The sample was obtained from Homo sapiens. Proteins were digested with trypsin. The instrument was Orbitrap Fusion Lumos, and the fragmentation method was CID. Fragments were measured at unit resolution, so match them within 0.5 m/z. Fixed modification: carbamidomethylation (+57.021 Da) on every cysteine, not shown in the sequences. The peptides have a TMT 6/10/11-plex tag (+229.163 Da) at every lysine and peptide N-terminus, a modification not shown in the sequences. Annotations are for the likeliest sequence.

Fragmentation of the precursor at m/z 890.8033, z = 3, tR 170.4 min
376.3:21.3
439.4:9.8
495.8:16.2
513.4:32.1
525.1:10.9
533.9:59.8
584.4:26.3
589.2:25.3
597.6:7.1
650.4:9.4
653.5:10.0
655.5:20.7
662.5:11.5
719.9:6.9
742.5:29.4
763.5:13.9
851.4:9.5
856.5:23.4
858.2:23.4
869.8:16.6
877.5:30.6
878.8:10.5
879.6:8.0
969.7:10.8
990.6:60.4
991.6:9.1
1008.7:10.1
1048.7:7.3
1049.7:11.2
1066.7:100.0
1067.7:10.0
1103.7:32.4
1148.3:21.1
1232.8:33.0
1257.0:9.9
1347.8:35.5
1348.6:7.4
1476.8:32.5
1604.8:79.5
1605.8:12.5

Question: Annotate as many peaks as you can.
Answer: y1 at 376.3 | y2 at 513.4 | y3 at 584.4 | y4 at 655.5 | y5 at 742.5 | y6 at 856.5 | y7 at 969.7 | y8 at 1066.7 | y8^2 at 533.9 | y10^2 at 662.5 | y11^2 at 719.9 | b3 at 650.4 | b4 at 763.5 | b5 at 877.5 | b5^2 at 439.4 | b6 at 990.6 | b6^2 at 495.8 | b7 at 1103.7 | b8 at 1232.8 | b9 at 1347.8 | b10 at 1476.8 | b11 at 1604.8 | b12^2 at 851.4 | b15^2 at 1008.7 | b18^2 at 1148.3 | y8-18 at 1048.7 | y8-17 at 1049.7 | y10-18^2 at 653.5 | b6 M+1 at 991.6 | y8 M+1 at 1067.7 | b9 M+1 at 1348.6 | b11 M+1 at 1605.8

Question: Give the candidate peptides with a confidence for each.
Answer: PCYLNILEDEQPLNSAAHK [0.99]